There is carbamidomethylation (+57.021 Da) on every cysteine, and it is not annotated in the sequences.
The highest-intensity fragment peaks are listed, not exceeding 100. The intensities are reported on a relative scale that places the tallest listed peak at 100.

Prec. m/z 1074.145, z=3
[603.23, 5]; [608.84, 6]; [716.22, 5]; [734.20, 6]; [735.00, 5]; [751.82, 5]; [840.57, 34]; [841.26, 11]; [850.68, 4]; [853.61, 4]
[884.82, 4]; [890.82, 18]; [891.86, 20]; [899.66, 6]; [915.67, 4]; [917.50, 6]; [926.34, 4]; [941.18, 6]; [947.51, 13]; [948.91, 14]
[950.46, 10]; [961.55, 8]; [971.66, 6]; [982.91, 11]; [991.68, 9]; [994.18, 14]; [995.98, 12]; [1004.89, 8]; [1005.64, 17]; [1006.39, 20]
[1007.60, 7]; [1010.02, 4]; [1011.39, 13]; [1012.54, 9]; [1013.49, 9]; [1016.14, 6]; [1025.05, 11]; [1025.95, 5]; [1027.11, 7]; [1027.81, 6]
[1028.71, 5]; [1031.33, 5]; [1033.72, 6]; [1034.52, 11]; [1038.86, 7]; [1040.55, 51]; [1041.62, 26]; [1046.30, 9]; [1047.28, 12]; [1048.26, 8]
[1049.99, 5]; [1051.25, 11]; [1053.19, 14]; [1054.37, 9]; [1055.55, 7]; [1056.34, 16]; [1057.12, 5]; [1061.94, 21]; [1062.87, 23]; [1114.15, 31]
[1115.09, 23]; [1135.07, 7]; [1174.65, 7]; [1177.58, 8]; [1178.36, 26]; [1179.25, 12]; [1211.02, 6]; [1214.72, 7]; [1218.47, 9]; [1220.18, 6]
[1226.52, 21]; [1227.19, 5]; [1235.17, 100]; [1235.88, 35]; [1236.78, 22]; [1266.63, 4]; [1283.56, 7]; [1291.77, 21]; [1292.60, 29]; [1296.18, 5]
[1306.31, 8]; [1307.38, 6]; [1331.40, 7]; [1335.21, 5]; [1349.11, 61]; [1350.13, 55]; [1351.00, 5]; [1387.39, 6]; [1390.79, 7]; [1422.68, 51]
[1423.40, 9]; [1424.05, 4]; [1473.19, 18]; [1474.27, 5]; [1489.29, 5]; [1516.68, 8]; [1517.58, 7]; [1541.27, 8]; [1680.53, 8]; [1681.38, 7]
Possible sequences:
- STSTFDINQFADLTPEEFDTMNGFKPHM 99%
Modifications: none | Chemical formula: C142H206N34O48S2 | Calculated monoisotopic mass: 3219.4165 Da | Matched intensity: 37% | Source protein: Seminal fluid protein (A0A220K8L5)
Peaks accounted for: y6 (716.22), y14(2+) (840.57), y15(2+) (890.82), y16(2+) (947.51), b17(2+) or y24(3+) (948.91), y8 (961.55), y17-H2O(2+) (995.98), y17(2+) (1004.89), y18(2+) (1040.55), y19(2+) (1114.15), y10 (1177.58), y20(2+) (1178.36), y21(2+) (1235.17), y22(2+) (1291.77), y23(2+) (1349.11), y24(2+) (1422.68), y25(2+) (1473.19), y26(2+) (1516.68)

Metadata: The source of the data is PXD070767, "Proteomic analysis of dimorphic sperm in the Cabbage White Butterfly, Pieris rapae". Sample origin: Pieris rapae rapae. Recorded for this sample: health: wild-caught adult male. Protease for the digest: trypsin. Spectra from Orbitrap Fusion Lumos, fragmentation method CID. MS2 resolution: low (0.5 m/z tolerance).